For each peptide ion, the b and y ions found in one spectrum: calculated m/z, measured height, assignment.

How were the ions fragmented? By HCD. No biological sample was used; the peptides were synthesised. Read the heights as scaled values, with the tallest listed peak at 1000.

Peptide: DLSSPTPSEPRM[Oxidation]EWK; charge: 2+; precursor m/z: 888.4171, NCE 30
147.113:100 (y1)
229.118:500 (b2)
316.150:200 (b3)
333.192:300 (y2)
403.182:100 (b4)
588.279:500 (y9++)
638.803:50 (y10++)
687.330:1000 (y11++)
730.846:450 (y12++)
774.362:400 (y13++)
830.904:300 (y14++)
862.424:450 (y6)
914.410:100 (b9)
1175.551:750 (y9)
1276.599:100 (y10)
1373.652:450 (y11)
1443.642:100 (b13)

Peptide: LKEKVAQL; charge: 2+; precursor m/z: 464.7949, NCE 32
132.102:500 (y1)
242.186:230 (b2)
260.160:140 (y2)
331.198:80 (y3)
335.218:40 (b6++)
371.229:140 (b3)
399.248:120 (b7++)
408.253:500 (y7++)
430.266:70 (y4)
499.324:70 (b4)
558.361:220 (y5)
687.404:1000 (y6)
815.499:400 (y7)

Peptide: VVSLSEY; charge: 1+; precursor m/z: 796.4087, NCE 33
182.081:183 (y1)
199.144:866 (b2)
286.176:1000 (b3)
311.124:110 (y2)
398.156:207 (y3)
399.260:61 (b4)
486.292:73 (b5)
511.240:37 (y4)
598.272:37 (y5)
615.335:12 (b6)

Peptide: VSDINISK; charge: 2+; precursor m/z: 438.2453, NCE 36
147.113:250 (y1)
187.108:240 (b2)
234.145:1000 (y2)
302.135:80 (b3)
347.229:470 (y3)
461.272:460 (y4)
574.356:390 (y5)
689.383:300 (y6)
776.415:630 (y7)

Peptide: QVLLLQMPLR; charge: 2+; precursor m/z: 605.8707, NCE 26
175.119:60 (y1)
228.134:450 (b2)
288.203:30 (y2)
341.218:260 (b3)
379.223:50 (y6++)
385.256:320 (y3)
435.765:80 (y7++)
454.302:150 (b4)
492.307:70 (y8++)
516.296:420 (y4)
541.841:10 (y9++)
567.386:80 (b5)
644.355:870 (y5)
695.445:30 (b6)
757.439:960 (y6)
826.486:10 (b7)
870.523:550 (y7)
983.607:1000 (y8)
1082.675:30 (y9)